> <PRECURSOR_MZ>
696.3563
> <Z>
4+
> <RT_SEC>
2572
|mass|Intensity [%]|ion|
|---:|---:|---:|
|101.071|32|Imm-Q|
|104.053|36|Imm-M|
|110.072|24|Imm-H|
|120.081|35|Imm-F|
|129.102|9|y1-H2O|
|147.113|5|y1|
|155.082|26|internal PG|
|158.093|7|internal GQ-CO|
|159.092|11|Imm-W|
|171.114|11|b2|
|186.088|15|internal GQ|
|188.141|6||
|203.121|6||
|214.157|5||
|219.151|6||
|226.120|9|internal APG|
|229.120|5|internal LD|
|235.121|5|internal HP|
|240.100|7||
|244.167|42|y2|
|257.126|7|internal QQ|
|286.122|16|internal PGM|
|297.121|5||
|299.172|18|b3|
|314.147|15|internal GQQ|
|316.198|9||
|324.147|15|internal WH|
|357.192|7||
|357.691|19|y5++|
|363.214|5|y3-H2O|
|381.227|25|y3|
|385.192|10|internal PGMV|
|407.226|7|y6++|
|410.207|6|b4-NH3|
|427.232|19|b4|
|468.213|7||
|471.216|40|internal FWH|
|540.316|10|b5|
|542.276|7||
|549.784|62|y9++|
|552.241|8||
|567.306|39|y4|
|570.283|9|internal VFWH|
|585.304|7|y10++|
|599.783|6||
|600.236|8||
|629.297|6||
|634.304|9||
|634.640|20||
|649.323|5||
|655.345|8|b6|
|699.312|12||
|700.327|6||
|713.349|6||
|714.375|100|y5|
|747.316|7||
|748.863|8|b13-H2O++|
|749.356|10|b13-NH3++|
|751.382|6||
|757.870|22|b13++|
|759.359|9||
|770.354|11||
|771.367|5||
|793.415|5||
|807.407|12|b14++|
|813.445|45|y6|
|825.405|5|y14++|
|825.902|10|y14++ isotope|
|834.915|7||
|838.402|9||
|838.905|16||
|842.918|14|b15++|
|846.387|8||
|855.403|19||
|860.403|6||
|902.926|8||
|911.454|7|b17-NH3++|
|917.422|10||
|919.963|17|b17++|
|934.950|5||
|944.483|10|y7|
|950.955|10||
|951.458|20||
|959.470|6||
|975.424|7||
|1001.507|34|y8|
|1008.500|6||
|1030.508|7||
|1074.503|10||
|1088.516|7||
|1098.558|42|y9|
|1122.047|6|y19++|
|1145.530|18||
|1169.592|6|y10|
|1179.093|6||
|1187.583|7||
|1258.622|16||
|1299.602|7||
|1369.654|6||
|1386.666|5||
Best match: LGQQLDLFAFHEDVAPGMVFWHPK, probability 99%
Elemental formula: C132H188N32O33S
Explained intensity: 70%
Backbone bonds with an ion: 17 of 23
Source protein: Threonine--tRNA ligase (thrS, Q728R5)
Protein's organism: Nitratidesulfovibrio vulgaris
Precursor neutral mass: 2781.396 Da
Stretches of unproven order: L1-G2, L7-F10, H11-D13

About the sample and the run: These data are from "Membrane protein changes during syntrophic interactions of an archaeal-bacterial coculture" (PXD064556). Species listed for the study: Nitratidesulfovibrio vulgaris str. Hildenborough and Methanococcus maripaludis S2. Sample conditions: material: whole cells; medium: CCMA medium, anaerobic, 37 °C; time: stationary phase. Cleaved with trypsin. For these measurements the instrument was Orbitrap Exploris 480 and fragmentation was done by HCD.